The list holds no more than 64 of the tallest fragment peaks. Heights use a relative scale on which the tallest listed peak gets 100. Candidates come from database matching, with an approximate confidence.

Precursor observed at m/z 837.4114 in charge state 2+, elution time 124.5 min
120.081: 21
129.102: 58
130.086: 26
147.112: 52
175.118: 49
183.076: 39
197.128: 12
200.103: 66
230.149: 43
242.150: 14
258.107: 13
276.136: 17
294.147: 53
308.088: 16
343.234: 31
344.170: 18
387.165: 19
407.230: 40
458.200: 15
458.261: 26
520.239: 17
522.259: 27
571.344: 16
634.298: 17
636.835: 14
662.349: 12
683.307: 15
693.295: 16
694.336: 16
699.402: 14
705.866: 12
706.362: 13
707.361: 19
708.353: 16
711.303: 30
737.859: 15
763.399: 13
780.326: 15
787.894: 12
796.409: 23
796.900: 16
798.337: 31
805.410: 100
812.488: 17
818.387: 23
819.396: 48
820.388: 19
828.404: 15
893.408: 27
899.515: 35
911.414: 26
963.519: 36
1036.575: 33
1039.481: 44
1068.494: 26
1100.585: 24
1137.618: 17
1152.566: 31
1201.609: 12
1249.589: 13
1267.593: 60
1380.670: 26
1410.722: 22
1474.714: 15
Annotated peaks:
- y1, 147.112
- y2, 294.147
- y3, 407.230
- y4, 522.259
- y6, 763.399
- y8, 963.519
- y9, 1100.585
- y10, 1201.609
- y11²⁺, 636.835
- y12²⁺, 694.336
- y13, 1474.714
- y13²⁺, 737.859
- b2, 200.103
- b7, 711.303
- b8, 798.337
- b9, 911.414
- b10, 1039.481
- b10²⁺, 520.239
- b11, 1152.566
- b12, 1267.593
- b12²⁺, 634.298
- b13, 1380.670
- y1-H2O, 129.102
- y1-NH3, 130.086
- y2-CH4SO, 230.149
- y2-H2O, 276.136
- y3-CH4SO, 343.234
- y4-CH4SO, 458.261
- y5-CH4SO, 571.344
- y6-CH4SO, 699.402
- y7-CH4SO, 812.488
- y8-CH4SO, 899.515
- y9-CH4SO, 1036.575
- y10-CH4SO, 1137.618
- y12-CH4SO²⁺, 662.349
- y13-CH4SO, 1410.722
- y13-CH4SO²⁺, 705.866
- b2-NH3, 183.076
- b7-H2O, 693.295
- b8-H2O, 780.326
- b9-H2O, 893.408
- b12-H2O, 1249.589
- a7, 683.307
- precursor-CH4SO²⁺, 805.410
- precursor-H2O²⁺, 828.404
- internal-IQ, 242.150
- y13-CH4SO²⁺ M+1, 706.362
Matches:
  AQSDATHSIQIDLM[Oxidation]K (99%)
Molecular formula: C69H116N20O26S | Matched intensity: 78% | Protein match: Apolipoprotein Bb, tandem duplicate 1 isoform X1 (apobb.1, A0A8M2B7H0) | Residues: 1047-1061 | Organism: Danio rerio | Observed mass: 1672.808 Da

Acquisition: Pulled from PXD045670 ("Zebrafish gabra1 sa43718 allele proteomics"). Sample: Danio rerio. Proteins were proteolysed with trypsin. These spectra were measured on Q Exactive.